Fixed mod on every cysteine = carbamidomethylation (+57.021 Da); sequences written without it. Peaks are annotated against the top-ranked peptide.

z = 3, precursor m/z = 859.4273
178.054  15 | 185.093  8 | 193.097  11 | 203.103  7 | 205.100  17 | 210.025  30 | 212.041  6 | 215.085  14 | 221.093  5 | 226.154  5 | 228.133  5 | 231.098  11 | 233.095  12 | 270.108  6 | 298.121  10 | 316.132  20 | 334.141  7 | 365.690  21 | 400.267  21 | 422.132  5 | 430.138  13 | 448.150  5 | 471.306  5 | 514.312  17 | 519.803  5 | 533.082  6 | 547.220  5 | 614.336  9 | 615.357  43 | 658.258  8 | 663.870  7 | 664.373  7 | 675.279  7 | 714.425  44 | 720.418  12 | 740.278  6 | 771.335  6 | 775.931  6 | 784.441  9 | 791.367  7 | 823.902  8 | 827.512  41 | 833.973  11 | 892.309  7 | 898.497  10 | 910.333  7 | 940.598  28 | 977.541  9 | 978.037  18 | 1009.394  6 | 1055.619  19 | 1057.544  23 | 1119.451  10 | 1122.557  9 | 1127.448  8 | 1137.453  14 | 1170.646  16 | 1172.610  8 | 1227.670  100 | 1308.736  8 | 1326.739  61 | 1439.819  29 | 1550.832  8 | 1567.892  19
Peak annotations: 185.093 is TT-18 internal | 203.103 is TT internal | 205.100 is a2 | 215.085 is b2-18 | 226.154 is PK internal | 228.133 is VQ internal | 231.098 is TE internal | 233.095 is b2 | 316.132 is b3-18 | 334.141 is b3 | 400.267 is y3 | 448.150 is TECG internal | 514.312 is y4 | 519.803 is y9-17^2 | 614.336 is y11^2 | 615.357 is y5 | 663.870 is y12^2 | 664.373 is y12^2 13C | 714.425 is y6 | 720.418 is y13^2 | 775.931 is y14-17^2 | 784.441 is y14^2 | 827.512 is y7 | 833.973 is y15^2 | 892.309 is b8-18 | 898.497 is y16^2 | 910.333 is b8 | 940.598 is y8 | 977.541 is y18^2 | 978.037 is y18^2 13C | 1009.394 is b9 | 1055.619 is y9 | 1057.544 is y19^2 | 1119.451 is b10-18 | 1137.453 is b10 | 1170.646 is y10 | 1172.610 is y21^2 | 1227.670 is y11 | 1308.736 is y12-18 | 1326.739 is y12 | 1439.819 is y13 | 1550.832 is y14-17 | 1567.892 is y14
Leading candidate: MTTECGTEVQIVGDDLLVTNPKR
Estimated probability: 99%
Theoretical neutral mass: 2575.2622 Da
Error: -0.8 ppm
Intensity explained: 79%
Bonds covered: 18 of 22
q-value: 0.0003
Precursor neutral mass: 2575.260 Da
Residues whose order the peaks leave open: M1-T2, G6-T7, P21-R23

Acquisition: Organism of origin: Arabidopsis thaliana. Sample conditions: strain: Col-0; material: seedlings; time: 2 weeks old. Digest: trypsin. Measured on Q Exactive (HCD).